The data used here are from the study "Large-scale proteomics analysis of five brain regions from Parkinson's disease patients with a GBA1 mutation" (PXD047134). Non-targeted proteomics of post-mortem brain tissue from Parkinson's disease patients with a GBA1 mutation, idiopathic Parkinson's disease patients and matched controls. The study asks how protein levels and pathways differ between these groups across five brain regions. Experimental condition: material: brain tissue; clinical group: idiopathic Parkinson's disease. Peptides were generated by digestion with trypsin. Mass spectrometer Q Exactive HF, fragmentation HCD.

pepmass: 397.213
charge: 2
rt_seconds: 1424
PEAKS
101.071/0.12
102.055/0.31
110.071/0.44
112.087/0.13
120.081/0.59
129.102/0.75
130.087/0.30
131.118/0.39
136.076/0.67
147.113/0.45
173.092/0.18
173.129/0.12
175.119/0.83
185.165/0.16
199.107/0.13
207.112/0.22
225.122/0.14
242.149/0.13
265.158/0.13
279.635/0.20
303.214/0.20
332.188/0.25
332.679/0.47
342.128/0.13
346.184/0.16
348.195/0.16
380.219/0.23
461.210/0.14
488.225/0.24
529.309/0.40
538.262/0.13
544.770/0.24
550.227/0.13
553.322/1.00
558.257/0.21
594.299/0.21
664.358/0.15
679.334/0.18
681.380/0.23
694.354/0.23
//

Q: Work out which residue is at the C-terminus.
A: Lysine [K].

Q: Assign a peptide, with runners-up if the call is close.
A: VGVYNNK
ID confidence: very likely
Close rivals: none found

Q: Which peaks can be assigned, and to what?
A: a2 = 129.102; imm. Y = 136.076; y1 = 147.113; y1-NH3 = 130.087; y6 = 694.354; y4 = 538.262

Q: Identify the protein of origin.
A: Contactin-3 (CNTN3, Q9P232), residues 778 to 784 (shared; other genes: 1).

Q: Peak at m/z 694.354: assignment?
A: m/z 694.354, ion y6, the last 6 residues (GVYNNK), charge 1+.

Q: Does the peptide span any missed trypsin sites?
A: None were missed.

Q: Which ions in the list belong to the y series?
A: y1, y4 and y6.